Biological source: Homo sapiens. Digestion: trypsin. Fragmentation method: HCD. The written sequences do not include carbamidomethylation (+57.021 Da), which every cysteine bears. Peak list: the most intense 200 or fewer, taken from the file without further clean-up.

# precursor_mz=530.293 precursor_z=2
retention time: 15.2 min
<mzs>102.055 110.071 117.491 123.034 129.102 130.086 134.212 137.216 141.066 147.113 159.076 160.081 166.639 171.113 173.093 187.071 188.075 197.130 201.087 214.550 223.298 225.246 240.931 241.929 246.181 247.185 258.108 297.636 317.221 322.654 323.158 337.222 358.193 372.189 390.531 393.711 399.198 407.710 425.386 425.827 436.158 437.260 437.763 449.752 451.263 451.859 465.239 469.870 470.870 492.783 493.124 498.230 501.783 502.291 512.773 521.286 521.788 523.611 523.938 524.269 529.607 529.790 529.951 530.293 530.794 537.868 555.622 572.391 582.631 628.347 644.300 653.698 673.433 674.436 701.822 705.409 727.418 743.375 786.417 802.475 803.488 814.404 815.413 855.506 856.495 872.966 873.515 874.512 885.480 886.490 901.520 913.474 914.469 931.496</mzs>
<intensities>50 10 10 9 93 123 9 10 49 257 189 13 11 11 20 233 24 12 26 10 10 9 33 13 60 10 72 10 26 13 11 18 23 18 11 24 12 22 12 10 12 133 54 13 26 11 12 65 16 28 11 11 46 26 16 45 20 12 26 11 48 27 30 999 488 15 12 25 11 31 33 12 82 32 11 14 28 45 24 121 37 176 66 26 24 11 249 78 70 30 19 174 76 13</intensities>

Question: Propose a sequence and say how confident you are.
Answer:
1) GEAETRVAVK: 99%

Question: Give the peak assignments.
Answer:
ion	m/z
y1	147.113
y2	246.181
y3	317.221
y5	572.391
y6	673.433
y6 2+	337.222
y7	802.475
y8	873.515
y8 2+	437.260
y9 2+	501.783
b2	187.071
b3	258.108
b6	644.300
b6 2+	322.654
b7	743.375
b7 2+	372.189
b8	814.404
b8 2+	407.710
b9	913.474
y1-H2O	129.102
y1-NH3	130.086
y8-H2O	855.506
y8-NH3	856.495
a2	159.076
a9	885.480
prec-H2O 2+	521.286
prec 2+	530.293
internal-VA	171.113
internal-EA-CO	173.093
internal-EA	201.087
immonium E	102.055
a2 iso1	160.081
b2 iso1	188.075
y2 iso1	247.185
y8 2+ iso1	437.763
prec-H2O 2+ iso1	521.788
prec 2+ iso1	530.794
y6 iso1	674.436
b8 iso1	815.413
y8 iso1	874.512
a9 iso1	886.490
b9 iso1	914.469

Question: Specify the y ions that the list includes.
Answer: y1, y2, y3, y5, y6, y7, y8 and y9.